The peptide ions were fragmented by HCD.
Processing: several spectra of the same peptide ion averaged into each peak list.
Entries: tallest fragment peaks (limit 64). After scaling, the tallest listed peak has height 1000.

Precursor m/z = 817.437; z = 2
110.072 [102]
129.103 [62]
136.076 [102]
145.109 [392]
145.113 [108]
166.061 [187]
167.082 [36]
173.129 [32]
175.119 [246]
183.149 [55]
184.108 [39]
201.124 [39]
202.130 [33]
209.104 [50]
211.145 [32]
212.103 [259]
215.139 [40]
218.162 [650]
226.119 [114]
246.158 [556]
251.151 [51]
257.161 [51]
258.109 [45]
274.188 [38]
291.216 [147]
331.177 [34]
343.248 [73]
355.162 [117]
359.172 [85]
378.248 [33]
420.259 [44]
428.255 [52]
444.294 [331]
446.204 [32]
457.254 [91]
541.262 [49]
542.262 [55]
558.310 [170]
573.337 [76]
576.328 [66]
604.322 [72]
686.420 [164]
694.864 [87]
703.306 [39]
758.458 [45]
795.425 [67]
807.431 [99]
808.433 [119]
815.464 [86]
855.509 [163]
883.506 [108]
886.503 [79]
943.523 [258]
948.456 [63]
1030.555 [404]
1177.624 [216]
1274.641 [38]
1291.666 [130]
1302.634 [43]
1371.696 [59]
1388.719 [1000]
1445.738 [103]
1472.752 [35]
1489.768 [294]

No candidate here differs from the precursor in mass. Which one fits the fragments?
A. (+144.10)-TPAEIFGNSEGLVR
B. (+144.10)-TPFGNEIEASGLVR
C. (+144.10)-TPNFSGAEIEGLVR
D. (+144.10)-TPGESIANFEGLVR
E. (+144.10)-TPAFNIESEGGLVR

Answer: C
How many b and y ions match? 8 for A, 7 for B, 17 for C, 8 for D and 7 for E.

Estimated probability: 99%
Peak annotations: y13 at 1388.719, a1 at 218.162, b1 at 246.158, y10 at 1030.555, whole tag at 145.109, y4 at 444.294, internal-PN at 212.103, y9 at 943.523, y1 at 175.119, y11 at 1177.624, y6 at 686.420, y12 at 1291.666, prec-H2O++ at 808.433, b3 at 457.254, y13++ at 694.864, y7 at 815.464, internal-PNF at 359.172, y8 at 886.503, y5 at 573.337, b4 at 604.322, a4 at 576.328, b8 at 948.456, y13-NH3 at 1371.696, y2-NH3 at 257.161, internal-GAE at 258.109, internal-PN-CO at 184.108, y12-NH3 at 1274.641, y2 at 274.188, internal-PNFS at 446.204